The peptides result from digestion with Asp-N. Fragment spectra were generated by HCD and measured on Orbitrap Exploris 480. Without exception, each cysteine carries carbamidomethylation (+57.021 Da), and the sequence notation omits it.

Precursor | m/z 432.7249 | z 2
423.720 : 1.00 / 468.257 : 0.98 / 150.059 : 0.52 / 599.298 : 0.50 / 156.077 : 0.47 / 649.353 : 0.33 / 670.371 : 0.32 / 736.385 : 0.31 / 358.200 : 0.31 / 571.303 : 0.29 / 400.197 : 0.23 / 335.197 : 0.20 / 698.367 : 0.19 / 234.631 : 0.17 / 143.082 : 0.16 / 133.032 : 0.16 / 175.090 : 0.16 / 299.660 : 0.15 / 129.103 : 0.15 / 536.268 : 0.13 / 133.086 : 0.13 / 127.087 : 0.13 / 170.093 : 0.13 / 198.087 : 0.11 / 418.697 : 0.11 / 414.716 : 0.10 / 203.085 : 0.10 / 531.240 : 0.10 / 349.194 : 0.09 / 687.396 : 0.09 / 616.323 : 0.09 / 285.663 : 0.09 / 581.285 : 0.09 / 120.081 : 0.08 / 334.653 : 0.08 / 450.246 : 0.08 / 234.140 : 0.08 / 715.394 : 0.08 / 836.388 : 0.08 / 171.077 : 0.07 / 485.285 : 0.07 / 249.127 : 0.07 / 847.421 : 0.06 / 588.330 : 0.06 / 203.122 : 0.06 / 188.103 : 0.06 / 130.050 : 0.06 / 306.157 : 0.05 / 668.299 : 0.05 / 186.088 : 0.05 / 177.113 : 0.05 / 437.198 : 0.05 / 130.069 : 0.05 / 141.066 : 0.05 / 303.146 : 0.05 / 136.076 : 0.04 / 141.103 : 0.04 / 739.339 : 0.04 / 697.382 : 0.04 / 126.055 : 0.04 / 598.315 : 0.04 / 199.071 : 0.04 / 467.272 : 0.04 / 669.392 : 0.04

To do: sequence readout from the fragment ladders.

At charge 2+, a precursor m/z of 432.7249 gives a neutral mass of 863.435 Da.

y ladder as read from the C-terminus, with water plus a proton (19.018) as the base:
y1 150.059: +131.041 = M
y2 249.127: +99.068 = V
y4 536.268: +287.141 = a gap (could be M + R, or T + W, in either order)
y5 649.353: +113.085 = L/I
y6 736.385: +87.032 = S
MH+ exceeds the last y ion by 128.06, corresponding to Q

b series, read from the N-terminus, starting from a proton (1.007):
b ion 485.285: +484.278 = a stretch of undetermined residues
b ion 616.323: +131.038 = M
b ion 715.394: +99.071 = V
Mass difference, last b ion to MH+ minus H2O: 131.04 = M

b 485.285 plus y 536.268 differs from the neutral mass plus two protons by 156.10 = R

The peptide in the match is QSIRMVM, at 863.436 Da by calculation. Note that the steps do not separate L from I.

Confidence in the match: secure, 99%
Fragment annotation: 150.059: y1, 188.103: a2, 198.087: b2-H2O, 199.071: b2-NH3, 234.140: b4-H2O^2, 234.631: b4-NH3^2, 249.127: y2, 299.660: b5-H2O^2, 349.194: b6-H2O^2, 358.200: b6^2, 423.720: parent-H2O^2, 467.272: b4-H2O, 468.257: b4-NH3, 485.285: b4, 536.268: y4, 588.330: a5, 598.315: b5-H2O, 599.298: b5-NH3, 616.323: b5, 649.353: y5, 687.396: a6, 697.382: b6-H2O, 698.367: b6-NH3, 715.394: b6, 736.385: y6